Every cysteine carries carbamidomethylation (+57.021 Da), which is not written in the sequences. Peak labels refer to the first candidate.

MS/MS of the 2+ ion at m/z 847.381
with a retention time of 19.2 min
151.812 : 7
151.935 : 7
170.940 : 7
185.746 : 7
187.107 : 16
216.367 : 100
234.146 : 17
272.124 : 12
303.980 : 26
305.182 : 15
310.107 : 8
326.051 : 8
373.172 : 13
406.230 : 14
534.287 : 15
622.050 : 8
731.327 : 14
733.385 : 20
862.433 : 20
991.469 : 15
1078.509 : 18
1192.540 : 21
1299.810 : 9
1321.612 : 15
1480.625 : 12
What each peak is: 234.146 is y2 +SK | 305.182 is y3 +A | 406.230 is y4 +T | 534.287 is y5 +Q | 733.385 is y7 +AQ | 862.433 is y8 +E | 991.469 is y9 +E | 1078.509 is y10 +S | 1192.540 is y11 +N | 272.124 is b3 +DVG | 373.172 is b4 +T | 731.327 is y14-H2O 2+ | 187.107 is a2
First choice: DVGTENSEEAQQTASK (0.99)
Modified residues: none; Formula: C66H108N20O32; Bonds covered: 11 of 15; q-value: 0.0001; Source protein: Serine/threonine protein phosphatase 2A regulatory subunit (ppp2r5d, Q6NWX4); Position in protein: 29-44; Species: Danio rerio; Residues whose order the peaks leave open: D1-G3, A10-Q11, S15-K16

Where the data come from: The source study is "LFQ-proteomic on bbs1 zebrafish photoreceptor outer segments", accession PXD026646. The sample under study is from Danio rerio. Proteolytic enzyme: trypsin. Spectra were recorded on Q Exactive HF using HCD fragmentation.